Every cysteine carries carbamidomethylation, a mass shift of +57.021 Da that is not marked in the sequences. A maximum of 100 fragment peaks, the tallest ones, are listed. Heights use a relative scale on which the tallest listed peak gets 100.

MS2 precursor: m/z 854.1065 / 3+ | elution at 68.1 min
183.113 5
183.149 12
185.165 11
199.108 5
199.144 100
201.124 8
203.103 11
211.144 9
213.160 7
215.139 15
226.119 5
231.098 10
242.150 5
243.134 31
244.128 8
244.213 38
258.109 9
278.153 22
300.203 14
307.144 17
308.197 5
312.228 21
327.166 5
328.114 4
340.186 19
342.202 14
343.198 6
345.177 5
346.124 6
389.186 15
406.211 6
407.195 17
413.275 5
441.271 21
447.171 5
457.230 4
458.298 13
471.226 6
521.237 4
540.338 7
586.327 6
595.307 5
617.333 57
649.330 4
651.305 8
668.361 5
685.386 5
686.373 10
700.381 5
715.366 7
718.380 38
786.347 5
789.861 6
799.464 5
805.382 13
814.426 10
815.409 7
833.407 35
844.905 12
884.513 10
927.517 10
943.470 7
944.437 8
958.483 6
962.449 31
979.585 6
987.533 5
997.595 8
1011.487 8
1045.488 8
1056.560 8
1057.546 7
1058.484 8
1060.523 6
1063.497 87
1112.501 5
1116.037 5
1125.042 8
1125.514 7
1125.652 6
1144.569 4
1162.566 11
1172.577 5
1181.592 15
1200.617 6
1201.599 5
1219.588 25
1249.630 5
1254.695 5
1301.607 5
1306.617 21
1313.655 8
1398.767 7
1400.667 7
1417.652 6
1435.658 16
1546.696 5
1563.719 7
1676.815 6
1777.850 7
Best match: VVLEVDKTLQESGVTEDTPIEMK
Confidence in the match: very high, 99%
Calculated monoisotopic mass: 2559.2990 Da | Protein match: Steroid 5-alpha reductase, putative (EHI_076870, C4M2S8) | Protein positions: 50-72 | Organism: Entamoeba histolytica | Residues the ladder does not order: D6-K7, P19-I20, M22-K23
Fragment matches: 278.153 [y2], 407.195 [y3], 617.333 [y5], 718.380 [y6], 833.407 [y7], 962.449 [y8], 1063.497 [y9], 1162.566 [y10], 1219.588 [y11], 1306.617 [y12], 1435.658 [y13], 1563.719 [y14], 1676.815 [y15], 1777.850 [y16], 1060.523 [y19²⁺], 1125.042 [y20²⁺], 1181.592 [y21²⁺], 199.144 [b2], 312.228 [b3], 441.271 [b4], 540.338 [b5], 884.513 [b8], 997.595 [b9], 1125.652 [b10], 1254.695 [b11], 389.186 [y3-H2O], 944.437 [y8-H2O], 1045.488 [y9-H2O], 1417.652 [y13-H2O], 1546.696 [y14-NH3], 1116.037 [y20-H2O²⁺], 1172.577 [y21-H2O²⁺], 979.585 [b9-H2O], 413.275 [a4], 183.113 [internal VT-H2O], 183.149 [internal PI-CO], 185.165 [internal VL-CO], 199.108 [internal TP], 201.124 [internal VT], 203.103 [internal TE-CO], 211.144 [internal PI], 213.160 [internal VL], 215.139 [internal TL], 231.098 [internal TE], 242.150 [internal LQ], 243.134 [internal LE], 244.128 [internal DK], 258.109 [internal QE], 327.166 [internal DKT-H2O], 328.114 [internal TED-H2O], 340.186 [internal PIE], 342.202 [internal VLE], 343.198 [internal VDK], 345.177 [internal DKT], 346.124 [internal TED], 447.171 [internal TEDT], 457.230 [internal LEVD], 471.226 [internal PIEM]

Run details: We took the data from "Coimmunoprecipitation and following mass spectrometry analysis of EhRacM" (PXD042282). The sample is from Entamoeba histolytica HM-1:IMSS. Conditions of this sample: strain: HM-1:IMSS; material: trophozoites; genotype: empty vector (pEhEx-HA mock); treatment: DSP crosslinking; medium: BIS medium; extract: anti-HA co-immunoprecipitation eluate. The protein sample was treated with trypsin for digestion. What were the spectra measured on? Orbitrap Fusion Lumos.